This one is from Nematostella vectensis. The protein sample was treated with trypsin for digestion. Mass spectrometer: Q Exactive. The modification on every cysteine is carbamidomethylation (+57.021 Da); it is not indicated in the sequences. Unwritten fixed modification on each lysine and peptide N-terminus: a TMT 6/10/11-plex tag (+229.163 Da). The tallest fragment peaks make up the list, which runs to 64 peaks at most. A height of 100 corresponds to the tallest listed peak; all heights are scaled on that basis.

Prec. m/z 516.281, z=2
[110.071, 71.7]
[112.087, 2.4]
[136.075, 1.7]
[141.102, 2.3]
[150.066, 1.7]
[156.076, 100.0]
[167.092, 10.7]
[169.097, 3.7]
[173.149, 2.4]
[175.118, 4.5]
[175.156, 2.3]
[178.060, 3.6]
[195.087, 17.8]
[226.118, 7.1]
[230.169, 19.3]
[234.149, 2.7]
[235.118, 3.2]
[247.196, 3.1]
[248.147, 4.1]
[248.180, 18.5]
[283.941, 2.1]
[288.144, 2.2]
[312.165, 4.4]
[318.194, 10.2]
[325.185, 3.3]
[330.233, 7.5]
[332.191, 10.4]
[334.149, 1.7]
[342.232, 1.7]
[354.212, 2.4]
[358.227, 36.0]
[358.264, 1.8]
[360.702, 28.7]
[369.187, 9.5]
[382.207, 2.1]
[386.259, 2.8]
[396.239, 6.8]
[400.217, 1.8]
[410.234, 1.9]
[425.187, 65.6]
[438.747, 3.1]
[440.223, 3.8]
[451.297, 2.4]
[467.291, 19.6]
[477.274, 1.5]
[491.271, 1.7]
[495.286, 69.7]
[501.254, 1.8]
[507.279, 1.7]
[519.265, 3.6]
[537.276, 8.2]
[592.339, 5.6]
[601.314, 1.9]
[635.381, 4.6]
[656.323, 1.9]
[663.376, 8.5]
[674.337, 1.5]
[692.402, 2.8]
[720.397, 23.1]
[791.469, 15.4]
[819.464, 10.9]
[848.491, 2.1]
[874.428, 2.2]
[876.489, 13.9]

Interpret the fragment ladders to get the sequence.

The precursor at m/z 516.281 with charge 2+ has a neutral mass of 1030.547 Da.

y ions: C-terminus first, starting mass water plus a proton (19.018):
y1 156.076: +137.058 = H
y(n) 312.165: +156.089 = possibly R, or G + V (order not shown)
y(n) 369.187: +57.022 = G
y(n) 440.223: +71.036 = A
y(n) 537.276: +97.053 = P
y(n) 674.337: +137.061 = H
Taking the last y ion from MH+ leaves 357.22 = Q with the terminal +229.16

For the b series, read from the N-terminus and start from a proton (1.007):
b1 358.227: +357.220 = Q with the terminal +229.16
b2 495.286: +137.059 = H
b3 592.339: +97.053 = P
b4 663.376: +71.037 = A
b5 720.397: +57.021 = G
b6 819.464: +99.067 = V
b7 876.489: +57.025 = G
From: last b ion; to: whole peptide (MH+ - H2O); difference: 137.06 = H

The matching peptide is QHPAGVGH; 1030.551 Da is its calculated mass.

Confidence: high, 99%
Fragment ions: y1+ = 156.076; Imm-H = 110.071; b2+ = 495.286; b1+ = 358.227; b5++ = 360.702; b5+ = 720.397; a2+ = 467.291; cleaved tag = 230.169; y2-H2O+ = 195.087; a6+ = 791.469; b7+ = 876.489; b6+ = 819.464; b4++ = 332.191; y4+ = 369.187; b4+ = 663.376; y6+ = 537.276; a1+ = 330.233; int(PAG) = 226.118; b3+ = 592.339; a4+ = 635.381; y3+ = 312.165; y5+ = 440.223; int(PA) = 169.097; int(PAGV) = 325.185; int(HP) = 235.118; b7++ = 438.747; a5+ = 692.402; int(PA-CO) = 141.102; a7+ = 848.491; int(PAGVG) = 382.207; b6++ = 410.234; p-H2O++ = 507.279; b2-H2O+ = 477.274; y7+ = 674.337